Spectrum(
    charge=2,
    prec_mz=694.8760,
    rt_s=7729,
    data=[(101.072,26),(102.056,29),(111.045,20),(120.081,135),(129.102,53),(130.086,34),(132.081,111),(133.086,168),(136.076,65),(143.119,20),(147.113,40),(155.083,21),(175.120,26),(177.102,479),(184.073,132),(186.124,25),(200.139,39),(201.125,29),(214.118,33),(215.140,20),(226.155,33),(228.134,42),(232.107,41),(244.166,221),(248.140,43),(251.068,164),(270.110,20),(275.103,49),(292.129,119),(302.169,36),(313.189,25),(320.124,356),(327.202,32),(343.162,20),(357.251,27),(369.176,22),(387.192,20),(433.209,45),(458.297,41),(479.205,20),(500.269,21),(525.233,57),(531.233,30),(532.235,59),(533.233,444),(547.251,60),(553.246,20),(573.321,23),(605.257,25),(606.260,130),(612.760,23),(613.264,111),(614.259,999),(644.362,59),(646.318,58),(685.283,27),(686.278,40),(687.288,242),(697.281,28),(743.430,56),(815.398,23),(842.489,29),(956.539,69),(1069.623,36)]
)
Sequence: (+57.02)-FDINVVADTLPK
Est. probability: 70%
Lower-ranked matches: another sequence or form, 30%
Peak labels:
147.113  y1
244.166  y2
357.251  y3
458.297  y4
573.321  y5
644.362  y6
743.430  y7
842.489  y8
956.539  y9
1069.623  y10
320.124  b2
433.209  b3
547.251  b4
646.318  b5
129.102  y1-H2O
130.086  y1-NH3
226.155  y2-H2O
177.102  a1
292.129  a2
313.189  int NVV
327.202  int INV
343.162  int DIN
120.081  imm(F)

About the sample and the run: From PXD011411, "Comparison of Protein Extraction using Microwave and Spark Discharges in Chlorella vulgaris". Species sampled: Chlorella vulgaris. The sample: material: whole cells; treatment: spark discharge; extract: pellet; time: directly processed. Protein cleavage by trypsin. Instrument: Q Exactive; fragmentation: HCD.